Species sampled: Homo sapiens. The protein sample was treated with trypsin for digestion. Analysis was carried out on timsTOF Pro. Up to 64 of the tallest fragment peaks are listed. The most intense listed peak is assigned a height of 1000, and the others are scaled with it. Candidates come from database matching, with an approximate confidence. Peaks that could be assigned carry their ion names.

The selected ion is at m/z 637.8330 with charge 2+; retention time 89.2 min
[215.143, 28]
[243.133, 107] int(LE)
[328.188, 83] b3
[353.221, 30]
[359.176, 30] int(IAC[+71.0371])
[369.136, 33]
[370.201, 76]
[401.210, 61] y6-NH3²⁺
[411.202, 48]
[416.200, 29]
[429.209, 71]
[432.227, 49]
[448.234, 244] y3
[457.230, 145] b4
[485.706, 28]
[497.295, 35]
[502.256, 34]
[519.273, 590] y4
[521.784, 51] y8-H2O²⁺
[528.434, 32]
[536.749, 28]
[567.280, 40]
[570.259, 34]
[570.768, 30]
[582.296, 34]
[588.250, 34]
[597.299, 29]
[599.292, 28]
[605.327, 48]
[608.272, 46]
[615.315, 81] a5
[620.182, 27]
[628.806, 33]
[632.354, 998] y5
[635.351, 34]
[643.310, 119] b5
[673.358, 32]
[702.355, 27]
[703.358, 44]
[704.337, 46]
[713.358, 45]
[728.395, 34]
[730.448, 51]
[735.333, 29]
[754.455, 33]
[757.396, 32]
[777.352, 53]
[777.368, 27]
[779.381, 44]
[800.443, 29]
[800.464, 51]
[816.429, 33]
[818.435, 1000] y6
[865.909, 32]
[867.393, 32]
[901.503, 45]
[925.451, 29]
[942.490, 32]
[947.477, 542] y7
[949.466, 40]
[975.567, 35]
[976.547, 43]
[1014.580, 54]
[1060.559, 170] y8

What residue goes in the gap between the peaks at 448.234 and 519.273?
They sit 71.039 apart, and that matches alanine (A) (residue mass 71.037).

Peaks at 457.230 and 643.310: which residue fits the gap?
The gap is 186.080, which matches tryptophan (W), residue mass 186.079.

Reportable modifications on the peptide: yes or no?
Yes. What should be reported: propionamide on C8.

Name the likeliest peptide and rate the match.
DVLEWIAC[+71.0371]VR
Estimated confidence: 0.99